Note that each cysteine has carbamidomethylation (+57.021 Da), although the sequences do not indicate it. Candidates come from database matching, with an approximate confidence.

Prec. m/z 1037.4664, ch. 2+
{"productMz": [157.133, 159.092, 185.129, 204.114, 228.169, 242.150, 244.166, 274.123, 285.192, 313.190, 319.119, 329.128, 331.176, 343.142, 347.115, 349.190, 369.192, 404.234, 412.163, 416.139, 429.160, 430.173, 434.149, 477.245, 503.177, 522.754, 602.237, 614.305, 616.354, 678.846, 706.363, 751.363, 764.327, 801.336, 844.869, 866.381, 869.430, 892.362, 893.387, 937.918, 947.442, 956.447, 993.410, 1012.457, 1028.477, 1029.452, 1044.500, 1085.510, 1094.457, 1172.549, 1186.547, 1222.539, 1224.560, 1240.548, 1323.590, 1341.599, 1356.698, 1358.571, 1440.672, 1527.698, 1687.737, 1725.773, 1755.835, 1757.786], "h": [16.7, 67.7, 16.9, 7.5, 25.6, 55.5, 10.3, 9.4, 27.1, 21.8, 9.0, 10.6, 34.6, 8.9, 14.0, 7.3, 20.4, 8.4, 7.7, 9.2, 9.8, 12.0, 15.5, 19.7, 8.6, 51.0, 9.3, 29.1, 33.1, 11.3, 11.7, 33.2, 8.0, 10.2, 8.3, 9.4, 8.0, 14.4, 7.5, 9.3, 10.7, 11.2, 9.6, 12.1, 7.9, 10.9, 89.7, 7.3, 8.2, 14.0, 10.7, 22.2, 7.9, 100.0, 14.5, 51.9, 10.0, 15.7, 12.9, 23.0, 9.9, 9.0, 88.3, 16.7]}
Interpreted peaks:
mz,ion
349.190,y2 +W(ox)K
477.245,y4 +GA
614.305,y5 +H
751.363,y6 +H
866.381,y7 +D
1029.452,y8 +Y
1240.548,y10 +PN
1341.599,y11 +T
1440.672,y12 +V
1527.698,y13 +S
1687.737,y14 +C
1323.590,b11
1725.773,b15
331.176,y2-H2O
1222.539,y10-H2O
369.192,b3-H2O
1028.477,precursor-H2O(2+)
416.139,internal-SWC-H2O
434.149,internal-SWC
159.092,W immonium
Sequences that fit:
  ISWCSVTPNYDHHGAW(ox)K, 0.75
  something unlisted, 0.25

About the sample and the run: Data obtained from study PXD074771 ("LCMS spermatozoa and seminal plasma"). This sample is of Equus caballus origin. Sample details: material: spermatozoa (semen pellet). The peptides result from digestion with trypsin. Fragmentation was carried out by HCD, with Q Exactive HF as the instrument.